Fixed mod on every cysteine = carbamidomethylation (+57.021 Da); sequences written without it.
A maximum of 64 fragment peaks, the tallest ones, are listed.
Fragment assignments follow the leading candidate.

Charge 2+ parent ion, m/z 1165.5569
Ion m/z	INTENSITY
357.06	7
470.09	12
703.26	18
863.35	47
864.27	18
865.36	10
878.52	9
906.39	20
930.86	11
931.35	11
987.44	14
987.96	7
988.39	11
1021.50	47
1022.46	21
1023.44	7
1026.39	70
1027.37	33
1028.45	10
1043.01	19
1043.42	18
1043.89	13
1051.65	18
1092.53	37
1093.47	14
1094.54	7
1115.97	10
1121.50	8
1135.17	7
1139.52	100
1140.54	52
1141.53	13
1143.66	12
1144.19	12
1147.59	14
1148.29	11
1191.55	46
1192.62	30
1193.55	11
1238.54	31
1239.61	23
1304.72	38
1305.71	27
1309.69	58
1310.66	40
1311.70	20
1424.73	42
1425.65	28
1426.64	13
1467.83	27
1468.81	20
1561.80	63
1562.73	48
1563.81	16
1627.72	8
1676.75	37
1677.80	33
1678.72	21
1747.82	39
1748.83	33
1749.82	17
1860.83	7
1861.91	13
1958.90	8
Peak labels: y7 (703.26); y8 +C (863.35); y9 +Y (1026.39); y10 +L (1139.52); y11 +V (1238.54); y12 +A (1309.69); y13 +D (1424.73); y14 +H (1561.80); y15 +D (1676.75); y16 +A (1747.82); y17 +L (1860.83); y17^2 (930.86); y18^2 +L (987.44); y19^2 +Q (1051.65); y20^2 +E (1115.97); b3 +VEQ (357.06); b8 (906.39); b9 +D (1021.50); b10 +A (1092.53); b11 +V (1191.55); b12 +L (1304.72); b13 +Y (1467.83); b14 +C (1627.72); y10-18 (1121.50); a8 (878.52); y8 isotope (864.27); b9 isotope (1022.46); y9 isotope (1027.37); b10 isotope (1093.47); y10 isotope (1140.54); b11 isotope (1192.62); y11 isotope (1239.61); b12 isotope (1305.71); y12 isotope (1310.66); y13 isotope (1425.65); b13 isotope (1468.81); y14 isotope (1562.73); y15 isotope (1677.80); y16 isotope (1748.83)
Likeliest peptide: VEQLLADHDAVLYCGGSETPR - firm
Modifications: only the fixed ones
Calculated monoisotopic mass: 2329.1009 Da
Explained intensity: 80%
Backbone bonds with an ion: 14 of 20
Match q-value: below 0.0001
Precursor neutral mass: 2329.099 Da
Residues the ladder does not order: G15-R21

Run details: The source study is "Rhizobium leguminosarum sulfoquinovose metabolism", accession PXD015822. Species sampled: Rhizobium cf. leguminosarum. Sample conditions: material: whole cell lysate; treatment: sulfoquinovose. Protein cleavage by trypsin. Fragment spectra were generated by CID and measured on LTQ Orbitrap Elite. Low-resolution MS/MS; allow 0.5 m/z on fragment masses.